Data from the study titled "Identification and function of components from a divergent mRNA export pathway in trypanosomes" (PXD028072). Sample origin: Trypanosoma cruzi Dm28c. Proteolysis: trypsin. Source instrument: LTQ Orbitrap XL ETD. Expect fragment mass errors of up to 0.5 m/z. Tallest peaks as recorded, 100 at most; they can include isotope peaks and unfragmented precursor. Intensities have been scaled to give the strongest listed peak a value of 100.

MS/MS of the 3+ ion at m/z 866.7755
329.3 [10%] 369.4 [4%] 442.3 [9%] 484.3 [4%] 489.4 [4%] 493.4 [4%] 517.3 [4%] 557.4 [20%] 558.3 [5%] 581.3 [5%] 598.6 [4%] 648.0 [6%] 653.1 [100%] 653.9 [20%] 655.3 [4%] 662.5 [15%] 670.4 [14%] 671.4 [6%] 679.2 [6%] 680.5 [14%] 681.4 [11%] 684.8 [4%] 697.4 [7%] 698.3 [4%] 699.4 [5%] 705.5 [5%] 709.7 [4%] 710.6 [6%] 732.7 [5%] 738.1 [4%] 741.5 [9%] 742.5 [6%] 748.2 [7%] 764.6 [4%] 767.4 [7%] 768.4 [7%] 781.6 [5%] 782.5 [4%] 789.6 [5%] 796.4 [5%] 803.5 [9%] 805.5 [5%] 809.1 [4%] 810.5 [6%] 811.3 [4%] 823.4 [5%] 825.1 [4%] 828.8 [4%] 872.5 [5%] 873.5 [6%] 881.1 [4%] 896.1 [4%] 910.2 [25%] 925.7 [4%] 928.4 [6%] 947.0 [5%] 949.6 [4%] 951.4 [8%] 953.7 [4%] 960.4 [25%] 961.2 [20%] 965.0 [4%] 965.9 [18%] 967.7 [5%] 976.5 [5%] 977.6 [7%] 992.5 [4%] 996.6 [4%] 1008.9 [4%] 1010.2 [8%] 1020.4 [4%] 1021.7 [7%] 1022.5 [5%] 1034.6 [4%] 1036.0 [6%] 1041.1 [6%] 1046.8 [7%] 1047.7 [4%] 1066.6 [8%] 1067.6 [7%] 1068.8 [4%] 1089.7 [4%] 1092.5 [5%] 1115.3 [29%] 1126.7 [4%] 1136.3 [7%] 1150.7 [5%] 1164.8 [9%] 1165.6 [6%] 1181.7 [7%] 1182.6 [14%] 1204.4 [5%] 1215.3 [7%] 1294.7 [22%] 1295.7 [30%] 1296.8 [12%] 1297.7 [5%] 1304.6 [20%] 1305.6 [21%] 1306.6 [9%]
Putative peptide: AVEAPLVTEGVDIPDGYMALDIGPR
Estimated probability: 0.99
Mods: none
Calculated mass: 2597.3047 Da
Backbone bonds with an ion: 14 of 24
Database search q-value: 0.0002
Observed mass: 2597.305 Da
Assignments:
- y(12)^2, 653.1
- y(18)^2, 960.4
- b(13), 1294.7
- y(12) iso1, 1305.6
- y(12), 1304.6
- y(5), 557.4
- b(7)-18, 662.5
- b(7), 680.5
- y(6), 670.4
- y(3), 329.3
- y(4), 442.3
- y(7), 741.5
- b(11), 1066.6
- b(12), 1181.7
- y(6) iso1, 671.4
- y(7) iso1, 742.5
- y(5) iso1, 558.3
- b(6), 581.3
- y(8), 872.5
- y(10), 1092.5
- b(8), 781.6
- b(10), 967.7